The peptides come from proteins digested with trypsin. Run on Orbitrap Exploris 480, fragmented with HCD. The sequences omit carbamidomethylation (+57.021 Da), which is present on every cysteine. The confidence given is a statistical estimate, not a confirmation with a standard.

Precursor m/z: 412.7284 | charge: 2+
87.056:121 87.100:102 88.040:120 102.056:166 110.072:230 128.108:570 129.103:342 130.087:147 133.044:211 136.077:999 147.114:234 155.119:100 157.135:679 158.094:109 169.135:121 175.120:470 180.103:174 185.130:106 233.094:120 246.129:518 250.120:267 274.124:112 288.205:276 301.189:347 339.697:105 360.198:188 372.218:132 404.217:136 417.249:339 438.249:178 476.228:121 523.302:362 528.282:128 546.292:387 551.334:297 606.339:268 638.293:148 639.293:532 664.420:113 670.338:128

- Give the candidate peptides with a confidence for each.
  - CLLHGPK (0.99)

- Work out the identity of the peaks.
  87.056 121 unknown
87.100 102 unknown
88.040 120 unknown
102.056 166 unknown
110.072 230 H immonium
128.108 570 unknown
129.103 342 y1-18
130.087 147 y1-17
133.044 211 a1
136.077 999 unknown
147.114 234 y1
155.119 100 unknown
157.135 679 unknown
158.094 109 unknown
169.135 121 unknown
175.120 470 unknown
180.103 174 unknown
185.130 106 unknown
233.094 120 unknown
246.129 518 a2
250.120 267 unknown
274.124 112 b2
288.205 276 unknown
301.189 347 y3
339.697 105 unknown
360.198 188 unknown
372.218 132 unknown
404.217 136 prec-17(2+)
417.249 339 unknown
438.249 178 y4
476.228 121 unknown
523.302 362 unknown
528.282 128 unknown
546.292 387 unknown
551.334 297 y5
606.339 268 unknown
638.293 148 unknown
639.293 532 unknown
664.420 113 y6
670.338 128 unknown

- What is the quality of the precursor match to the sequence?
  By calculation the m/z is 412.7260, which means an error of +5.8 ppm.

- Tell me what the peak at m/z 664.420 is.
  The m/z 664.420 peak is y6, meaning the last 6 residues (LLHGPK), charge 1+.

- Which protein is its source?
  EGF-like domain-containing protein (692651, A0A8R2R6E2), residues 1984 to 1990 (not unique: other genes encoding it, 1).

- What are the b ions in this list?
  b2.